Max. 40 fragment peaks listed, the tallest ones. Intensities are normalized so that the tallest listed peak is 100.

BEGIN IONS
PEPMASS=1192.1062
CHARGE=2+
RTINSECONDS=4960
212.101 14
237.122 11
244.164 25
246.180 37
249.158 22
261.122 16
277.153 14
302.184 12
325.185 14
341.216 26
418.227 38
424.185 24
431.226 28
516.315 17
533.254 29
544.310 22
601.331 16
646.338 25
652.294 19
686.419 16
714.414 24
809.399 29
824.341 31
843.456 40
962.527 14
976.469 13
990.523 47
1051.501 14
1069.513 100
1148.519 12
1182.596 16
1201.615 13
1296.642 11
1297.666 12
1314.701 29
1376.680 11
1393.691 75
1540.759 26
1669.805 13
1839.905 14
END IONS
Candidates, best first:
1. (+26.02)-KFELGLEFPNLPYYIDGDVK (90%)
Modified residues: an acetaldehyde adduct on the N-terminus | Calculated monoisotopic mass: 2382.2148 Da | Mass error: -7.1 ppm | Matched intensity: 87% | Bonds covered: 15 of 19 | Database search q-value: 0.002 | Taxon: Schistosoma japonicum | Observed mass: 2382.198 Da | Residues the ladder does not order: K1-F2, P12-Y13, G17-D18, V19-K20
Peak labels:
m/z 246.180: y2
m/z 418.227: y4
m/z 533.254: y5
m/z 646.338: y6
m/z 809.399: y7
m/z 1069.513: y9
m/z 1182.596: y10
m/z 1296.642: y11
m/z 1393.691: y12
m/z 1540.759: y13
m/z 1669.805: y14
m/z 1839.905: y16
m/z 302.184: b2
m/z 431.226: b3
m/z 544.310: b4
m/z 601.331: b5
m/z 714.414: b6
m/z 843.456: b7
m/z 990.523: b8
m/z 1201.615: b10
m/z 1314.701: b11
m/z 1051.501: y9-H2O
m/z 1297.666: b11-NH3
m/z 516.315: a4
m/z 686.419: a6
m/z 962.527: a8
m/z 212.101: internal PN
m/z 249.158: internal YI-CO
m/z 261.122: internal PY
m/z 277.153: internal YI
m/z 325.185: internal PNL
m/z 424.185: internal PYY
m/z 652.294: internal PYYID

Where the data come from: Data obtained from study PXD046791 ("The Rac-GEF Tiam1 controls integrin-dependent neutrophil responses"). This one is from Mus musculus. Recorded for this sample: material: neutrophils; treatment: fMLP; bait GST-Rac1-G15A; extract: GST-Rac1-G15A pull-down, high-pH reversed-phase fractions. Digestion protease: trypsin. Fragmentation was carried out by HCD, with Orbitrap Fusion Lumos as the instrument.